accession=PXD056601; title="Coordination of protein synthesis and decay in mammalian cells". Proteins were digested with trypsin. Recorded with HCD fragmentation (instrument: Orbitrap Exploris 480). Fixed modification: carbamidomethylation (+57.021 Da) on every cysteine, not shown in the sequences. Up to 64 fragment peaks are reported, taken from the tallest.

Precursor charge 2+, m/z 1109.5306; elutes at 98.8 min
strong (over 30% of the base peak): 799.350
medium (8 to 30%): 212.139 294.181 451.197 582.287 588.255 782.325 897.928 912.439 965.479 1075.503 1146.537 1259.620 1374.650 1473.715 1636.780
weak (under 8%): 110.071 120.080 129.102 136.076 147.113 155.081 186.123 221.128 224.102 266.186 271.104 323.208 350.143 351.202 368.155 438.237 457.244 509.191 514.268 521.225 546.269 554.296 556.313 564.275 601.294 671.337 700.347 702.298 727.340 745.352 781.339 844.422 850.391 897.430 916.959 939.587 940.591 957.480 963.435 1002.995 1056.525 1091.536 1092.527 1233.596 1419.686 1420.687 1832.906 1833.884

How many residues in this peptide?
Residue count: 21.

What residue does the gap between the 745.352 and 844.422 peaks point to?
The difference is 99.070, which corresponds to valine (V), residue mass 99.068.

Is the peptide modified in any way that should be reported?
Nope.

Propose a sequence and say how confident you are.
GSSGPPVYVDLAYIPNHCSGK, 99%

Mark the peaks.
{"y1": 147.113, "y4": 451.197, "y5": 588.255, "y6": 702.298, "y7": 799.350, "y8": 912.439, "y9": 1075.503, "y10": 1146.537, "y11": 1259.620, "y12": 1374.650, "y13": 1473.715, "y14": 1636.780, "y16": 1832.906, "y16++": 916.959, "y17++": 965.479, "b7": 582.287, "b8": 745.352, "b9": 844.422, "y1-H2O": 129.102, "y2-H2O": 186.123, "y7-H2O": 781.339, "y7-NH3": 782.325, "b4-H2O": 271.104, "b5-H2O": 368.155, "b7-H2O": 564.275, "b8-H2O": 727.340, "a7": 554.296, "int. GP": 155.081, "int. PPV": 294.181, "int. GPPV": 351.202, "int. PPVY": 457.244, "int. PNHC": 509.191, "int. PPVYV": 556.313, "int. PPVYVD": 671.337, "imm. H": 110.071, "imm. Y": 136.076}